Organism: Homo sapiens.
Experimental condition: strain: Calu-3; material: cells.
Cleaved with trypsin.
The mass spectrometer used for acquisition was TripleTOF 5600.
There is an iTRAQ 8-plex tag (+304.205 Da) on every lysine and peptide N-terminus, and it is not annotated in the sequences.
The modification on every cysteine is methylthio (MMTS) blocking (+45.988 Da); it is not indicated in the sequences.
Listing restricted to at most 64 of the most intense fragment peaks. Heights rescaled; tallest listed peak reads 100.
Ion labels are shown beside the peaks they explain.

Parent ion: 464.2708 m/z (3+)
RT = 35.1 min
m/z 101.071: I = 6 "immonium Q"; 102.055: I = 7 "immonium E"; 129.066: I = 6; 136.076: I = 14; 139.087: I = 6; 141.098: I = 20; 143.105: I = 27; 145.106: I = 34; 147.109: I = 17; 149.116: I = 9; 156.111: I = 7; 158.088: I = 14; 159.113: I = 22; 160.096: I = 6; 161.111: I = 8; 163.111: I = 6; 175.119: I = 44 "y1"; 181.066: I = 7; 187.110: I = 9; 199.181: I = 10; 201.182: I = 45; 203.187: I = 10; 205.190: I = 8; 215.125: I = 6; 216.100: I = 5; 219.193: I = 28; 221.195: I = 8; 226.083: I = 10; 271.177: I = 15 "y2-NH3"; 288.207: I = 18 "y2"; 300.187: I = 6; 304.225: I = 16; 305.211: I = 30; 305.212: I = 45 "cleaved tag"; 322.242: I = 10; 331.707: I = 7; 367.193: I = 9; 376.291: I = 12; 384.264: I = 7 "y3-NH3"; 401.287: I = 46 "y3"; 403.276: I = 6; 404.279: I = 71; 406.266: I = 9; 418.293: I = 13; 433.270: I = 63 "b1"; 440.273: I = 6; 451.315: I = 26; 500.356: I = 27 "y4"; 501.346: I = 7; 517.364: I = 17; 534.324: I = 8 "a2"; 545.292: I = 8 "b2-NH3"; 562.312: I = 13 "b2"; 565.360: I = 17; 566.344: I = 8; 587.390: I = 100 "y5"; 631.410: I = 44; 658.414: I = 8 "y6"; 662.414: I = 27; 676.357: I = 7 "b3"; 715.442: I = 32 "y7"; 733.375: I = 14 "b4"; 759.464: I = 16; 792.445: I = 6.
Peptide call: QENGASVILR
Confidence in the match: confident, 99%
Modifications: only the fixed ones
Chemical formula: C52[13C]7H103N18[15N]O19
Monoisotopic mass: 1389.7883 Da
Share of listed intensity explained: 40%
Backbone bonds with an ion: 9 of 9
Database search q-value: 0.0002
Protein match: Elongation factor 1-delta (EEF1D, P29692)
Species: Homo sapiens
Residues whose order the peaks leave open: none